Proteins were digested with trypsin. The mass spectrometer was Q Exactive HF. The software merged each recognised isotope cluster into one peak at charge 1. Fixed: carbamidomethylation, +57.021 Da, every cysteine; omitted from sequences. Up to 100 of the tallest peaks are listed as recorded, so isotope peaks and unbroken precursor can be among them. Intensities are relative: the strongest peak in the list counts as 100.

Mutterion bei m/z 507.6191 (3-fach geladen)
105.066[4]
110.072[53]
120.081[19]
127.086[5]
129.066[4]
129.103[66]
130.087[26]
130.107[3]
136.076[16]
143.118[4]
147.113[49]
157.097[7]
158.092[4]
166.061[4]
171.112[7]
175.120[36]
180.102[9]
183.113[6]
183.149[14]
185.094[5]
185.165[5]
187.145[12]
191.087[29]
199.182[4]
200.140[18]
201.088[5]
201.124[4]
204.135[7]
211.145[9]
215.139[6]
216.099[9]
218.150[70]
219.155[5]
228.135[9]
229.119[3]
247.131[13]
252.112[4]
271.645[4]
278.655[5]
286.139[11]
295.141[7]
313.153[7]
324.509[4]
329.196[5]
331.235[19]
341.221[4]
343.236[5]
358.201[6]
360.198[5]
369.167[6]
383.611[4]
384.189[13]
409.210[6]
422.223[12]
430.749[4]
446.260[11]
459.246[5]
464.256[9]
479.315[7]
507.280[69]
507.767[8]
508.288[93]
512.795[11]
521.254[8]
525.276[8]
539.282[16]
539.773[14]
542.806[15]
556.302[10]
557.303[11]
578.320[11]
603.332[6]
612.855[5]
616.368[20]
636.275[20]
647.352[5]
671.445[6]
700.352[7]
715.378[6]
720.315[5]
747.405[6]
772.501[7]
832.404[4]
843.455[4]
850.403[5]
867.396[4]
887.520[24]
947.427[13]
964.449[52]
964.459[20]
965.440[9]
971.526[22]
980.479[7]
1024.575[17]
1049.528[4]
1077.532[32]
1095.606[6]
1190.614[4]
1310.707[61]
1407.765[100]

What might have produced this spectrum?
LPSQAHDTLNLIAK
Chance of being right: 99%

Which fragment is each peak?
1407.765: y13 | 218.150: y2 | 129.103: y1-18 | 1310.707: y12 | 110.072: imm(H) | 147.113: y1 | 1077.532: b10 | 130.087: y1-17 | 887.520: y8 | 636.275: int(PSQAHD) | 331.235: y3 | 200.140: y2-18 | 1024.575: y9 | 183.149: a2 | 384.189: int(PSQA) | 187.145: int(TL-28) | 512.795: y9^2 | 216.099: int(SQ) | 211.145: b2 | 228.135: int(LN) | 157.097: int(PS-28) | 295.141: int(PSQ-18) | 313.153: int(PSQ) | 772.501: y7 | 409.210: b4-17 | 603.332: y11-18^2 | 671.445: y6 | 1095.606: y10 | 215.139: int(TL) | 647.352: y12-17^2 | 185.094: int(PS) | 219.155: y2 M+1 | 850.403: b8 | 201.124: y2-17 | 1190.614: b11 | 341.221: int(LNL) | 832.404: b8-18 | 130.107: y1-18 M+1

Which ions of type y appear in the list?
y1, y2, y3, y6, y7, y8, y9, y10, y12 and y13.